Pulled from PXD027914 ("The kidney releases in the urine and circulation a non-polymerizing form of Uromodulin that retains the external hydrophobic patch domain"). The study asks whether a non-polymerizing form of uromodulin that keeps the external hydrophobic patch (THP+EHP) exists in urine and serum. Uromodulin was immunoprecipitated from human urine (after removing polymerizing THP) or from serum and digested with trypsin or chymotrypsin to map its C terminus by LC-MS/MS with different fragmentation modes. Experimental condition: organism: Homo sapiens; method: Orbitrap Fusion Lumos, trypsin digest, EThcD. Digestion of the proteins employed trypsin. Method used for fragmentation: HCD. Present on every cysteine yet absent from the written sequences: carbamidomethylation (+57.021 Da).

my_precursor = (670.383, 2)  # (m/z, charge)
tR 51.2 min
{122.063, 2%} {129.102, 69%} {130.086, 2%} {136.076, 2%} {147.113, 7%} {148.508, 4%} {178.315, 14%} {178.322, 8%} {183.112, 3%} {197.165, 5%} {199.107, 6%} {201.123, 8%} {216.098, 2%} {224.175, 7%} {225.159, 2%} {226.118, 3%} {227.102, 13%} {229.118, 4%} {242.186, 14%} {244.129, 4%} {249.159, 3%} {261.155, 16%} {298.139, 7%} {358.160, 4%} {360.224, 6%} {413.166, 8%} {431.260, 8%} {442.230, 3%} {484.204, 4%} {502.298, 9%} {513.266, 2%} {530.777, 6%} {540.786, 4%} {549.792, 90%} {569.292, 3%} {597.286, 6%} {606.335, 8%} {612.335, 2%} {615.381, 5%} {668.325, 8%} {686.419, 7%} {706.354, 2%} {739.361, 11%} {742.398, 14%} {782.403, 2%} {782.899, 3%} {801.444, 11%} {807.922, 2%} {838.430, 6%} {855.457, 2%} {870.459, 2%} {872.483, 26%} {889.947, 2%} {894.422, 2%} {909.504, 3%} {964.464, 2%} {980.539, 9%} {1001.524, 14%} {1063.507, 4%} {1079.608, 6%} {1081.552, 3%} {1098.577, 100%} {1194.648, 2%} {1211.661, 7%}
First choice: KLPEADALAAVNK
Posterior probability: 0.99
Modifications: none
Formula: C59H102N16O19
Monoisotopic mass: 1338.7507 Da
Share of listed intensity explained: 77%
Bonds covered: 12 of 12
Order not fixed by the main ion series: none
Fragment ions: y1-H2O+ = 129.102; y1-NH3+ = 130.086; y1+ = 147.113; int PE-CO = 199.107; b2-H2O+ = 224.175; b2-NH3+ = 225.159; int PE = 227.102; b2+ = 242.186; y2-NH3+ = 244.129; y2+ = 261.155; int PEA = 298.139; y3+ = 360.224; int PEAD = 413.166; y4+ = 431.260; int PEADA = 484.204; y5+ = 502.298; y11-H2O++ = 540.786; y11++ = 549.792; int PEADAL = 597.286; y12++ = 606.335; y6+ = 615.381; y7+ = 686.419; y8+ = 801.444; y9-NH3+ = 855.457; y9+ = 872.483; b9+ = 909.504; b10+ = 980.539; y10+ = 1001.524; b11+ = 1079.608; y11-NH3+ = 1081.552; y11+ = 1098.577; y12+ = 1211.661